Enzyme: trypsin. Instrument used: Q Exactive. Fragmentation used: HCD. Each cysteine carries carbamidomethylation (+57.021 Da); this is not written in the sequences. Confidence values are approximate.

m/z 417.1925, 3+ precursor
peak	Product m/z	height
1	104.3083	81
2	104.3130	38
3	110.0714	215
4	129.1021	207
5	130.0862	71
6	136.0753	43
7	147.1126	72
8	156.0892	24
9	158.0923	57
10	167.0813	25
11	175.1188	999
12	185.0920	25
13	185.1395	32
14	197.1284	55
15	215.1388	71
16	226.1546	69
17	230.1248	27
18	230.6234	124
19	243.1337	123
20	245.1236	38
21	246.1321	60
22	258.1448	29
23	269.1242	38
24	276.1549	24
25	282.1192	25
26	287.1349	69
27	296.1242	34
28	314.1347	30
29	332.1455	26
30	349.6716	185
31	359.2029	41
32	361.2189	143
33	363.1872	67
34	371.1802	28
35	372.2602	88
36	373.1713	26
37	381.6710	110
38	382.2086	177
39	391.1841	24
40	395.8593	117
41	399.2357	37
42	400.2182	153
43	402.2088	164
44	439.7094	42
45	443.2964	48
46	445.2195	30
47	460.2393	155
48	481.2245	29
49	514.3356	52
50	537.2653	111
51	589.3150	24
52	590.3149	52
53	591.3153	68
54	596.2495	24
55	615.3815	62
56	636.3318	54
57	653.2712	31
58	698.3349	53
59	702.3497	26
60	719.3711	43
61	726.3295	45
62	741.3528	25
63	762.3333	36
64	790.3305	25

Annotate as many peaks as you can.
147.1126  y1 +K
276.1549  y2 +E
363.1872  y3 +S
460.2393  y4 +P
230.6234  y4^2+
741.3528  y7 +SGH
371.1802  y7^2+
439.7094  y8^2+ +H
596.2495  b5
653.2712  b6 +G
790.3305  b7 +H
129.1021  y1-H2O
130.0862  y1-NH3
258.1448  y2-H2O
445.2195  b4-CH4SO
726.3295  b7-CH4SO
197.1284  a2
762.3333  a7
395.8593  prec-CH4SO^3+
110.0714  Imm-H

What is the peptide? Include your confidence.
(pyro)-QLM(ox)HSGHPSEK
Probability: 0.99

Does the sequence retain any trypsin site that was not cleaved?
None were missed.